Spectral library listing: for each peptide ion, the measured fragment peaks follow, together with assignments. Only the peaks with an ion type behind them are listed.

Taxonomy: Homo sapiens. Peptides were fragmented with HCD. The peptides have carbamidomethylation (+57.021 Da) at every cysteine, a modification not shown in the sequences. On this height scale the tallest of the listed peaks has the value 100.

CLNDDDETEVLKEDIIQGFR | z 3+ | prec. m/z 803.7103
175.119 ... 9 = y1;
213.086 ... 3 = int ET-H2O;
230.076 ... 4 = int ND;
231.098 ... 2 = int ET;
245.077 ... 3 = int DE;
246.127 ... 100 = a2;
274.121 ... 13 = b2;
330.163 ... 2 = int TEV;
379.208 ... 5 = y3;
388.163 ... 4 = b3;
507.267 ... 13 = y4;
620.350 ... 10 = y5;
733.432 ... 14 = y6;
848.458 ... 10 = y7;
896.452 ... 3 = y15++;
959.486 ... 3 = y8-H2O;
977.501 ... 35 = y8;
1011.487 ... 4 = y17++;
1059.997 ... 11 = y18-NH3++;
1068.501 ... 15 = y18++;
1105.602 ... 40 = y9;
1218.681 ... 33 = y10;
1317.750 ... 11 = y11;
1446.793 ... 9 = y12;
1547.837 ... 4 = y13
Chance of being right: 99%

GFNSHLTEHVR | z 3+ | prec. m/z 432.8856
110.072 ... 14 = imm H;
120.081 ... 75 = imm F;
174.088 ... 3 = int NS-CO;
175.119 ... 10 = y1;
177.102 ... 100 = a2;
197.104 ... 1 = int SH-CO;
202.083 ... 2 = int NS;
205.098 ... 13 = b2;
206.127 ... 5 = y3++;
223.155 ... 4 = int HL-CO;
225.098 ... 9 = int SH;
251.151 ... 6 = int HL;
262.119 ... 2 = int FN;
274.188 ... 8 = y2;
321.131 ... 4 = int NSH-H2O;
321.174 ... 2 = y5++;
338.182 ... 3 = int SHL;
339.142 ... 9 = int NSH;
364.857 ... 3 = y9+++;
377.714 ... 4 = y6++;
411.246 ... 12 = y3;
413.879 ... 8 = y10+++;
427.211 ... 5 = precursor-NH3+++;
435.198 ... 2 = b8-NH3++;
437.238 ... 5 = y7-H2O++;
446.244 ... 34 = y7++;
452.226 ... 4 = int NSHL;
480.755 ... 4 = y8-H2O++;
489.760 ... 24 = y8++;
537.776 ... 12 = y9-H2O++;
538.270 ... 25 = y9-NH3++;
540.289 ... 10 = y4;
546.781 ... 64 = y9++;
620.315 ... 2 = y10++;
623.325 ... 2 = y5-H2O;
641.337 ... 36 = y5;
736.410 ... 2 = y6-H2O;
754.422 ... 33 = y6;
891.481 ... 5 = y7
Chance of being right: 99%